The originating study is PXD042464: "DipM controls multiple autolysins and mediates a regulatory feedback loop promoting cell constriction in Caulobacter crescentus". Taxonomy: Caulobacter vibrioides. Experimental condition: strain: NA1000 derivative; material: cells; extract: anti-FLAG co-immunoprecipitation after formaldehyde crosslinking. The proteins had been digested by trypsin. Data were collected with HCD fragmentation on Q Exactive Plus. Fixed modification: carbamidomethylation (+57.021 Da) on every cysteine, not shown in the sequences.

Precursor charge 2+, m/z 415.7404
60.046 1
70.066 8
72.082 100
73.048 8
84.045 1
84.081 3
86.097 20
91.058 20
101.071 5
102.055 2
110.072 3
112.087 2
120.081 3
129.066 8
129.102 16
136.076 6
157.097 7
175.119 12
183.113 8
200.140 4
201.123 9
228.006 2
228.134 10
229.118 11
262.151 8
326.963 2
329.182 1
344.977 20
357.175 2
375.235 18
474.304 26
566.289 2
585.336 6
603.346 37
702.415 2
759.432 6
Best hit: AGVEVLSR (99%)
Theoretical neutral mass: 829.4658 Da | Precursor error: +0.6 ppm | Explained intensity: 81% | Cleavages seen: 7 of 7 | Protein's organism: Caulobacter vibrioides | Order not shown by the fragments: none
Ions assigned:
175.119 y1
262.151 y2
375.235 y3
474.304 y4
603.346 y5
702.415 y6
759.432 y7
129.066 b2
228.134 b3
357.175 b4
585.336 y5-H2O
101.071 a2
200.140 a3
329.182 a4
129.102 internal GV-CO
157.097 internal GV
183.113 internal LS-H2O
201.123 internal LS
229.118 internal VE
60.046 immonium S
72.082 immonium V
84.045 immonium E-H2O
86.097 immonium L/I
102.055 immonium E
112.087 immonium R-NH3